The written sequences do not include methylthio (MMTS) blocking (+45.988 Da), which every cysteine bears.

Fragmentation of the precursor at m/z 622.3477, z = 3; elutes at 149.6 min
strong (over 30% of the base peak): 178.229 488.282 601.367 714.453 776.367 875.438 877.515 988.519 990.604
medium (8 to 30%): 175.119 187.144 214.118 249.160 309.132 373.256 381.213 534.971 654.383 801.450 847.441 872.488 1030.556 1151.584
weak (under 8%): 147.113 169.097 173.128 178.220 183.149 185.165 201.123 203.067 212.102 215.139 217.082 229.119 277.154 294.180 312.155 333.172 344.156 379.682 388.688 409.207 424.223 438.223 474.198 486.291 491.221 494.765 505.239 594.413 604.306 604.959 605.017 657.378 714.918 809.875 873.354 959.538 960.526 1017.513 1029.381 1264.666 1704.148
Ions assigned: 175.119 = y1 +R, 373.256 = y3 +VV, 488.282 = y4 +D, 601.367 = y5 +L, 714.453 = y6 +L, 877.515 = y7 +Y, 990.604 = y8 +L, 776.367 = b6, 388.688 = b6^2+, 875.438 = b7 +V, 438.223 = b7^2+, 988.519 = b8 +L, 494.765 = b8^2+, 1151.584 = b9 +Y, 1264.666 = b10 +L, 379.682 = b6-H2O^2+, 847.441 = a7, 960.526 = a8, 201.123 = internal-LD-CO, 229.119 = internal-LD, 249.160 = internal-LY-CO, 277.154 = internal-LY, 344.156 = internal-QSQ
Top candidate: FREQSQVLYLLDVVR 99%
Modified residues: none | Chemical formula: C85H137N23O24 | Monoisotopic mass: 1864.0207 Da | Precursor mass error: +0.3 ppm | Cleavages seen: 8 of 14 | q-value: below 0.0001 | Protein: Nucleolar pre-ribosomal-associated protein 1 (Urb1, Q571H0) | Protein positions: 1701-1715 | Protein's organism: Mus musculus | Neutral mass: 1864.021 Da | Order not shown by the fragments: F1-Q6

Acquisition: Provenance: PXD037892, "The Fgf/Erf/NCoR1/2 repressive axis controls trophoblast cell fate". The sample was sourced from Mus musculus. The sample was digested using trypsin. Dissociation method: HCD.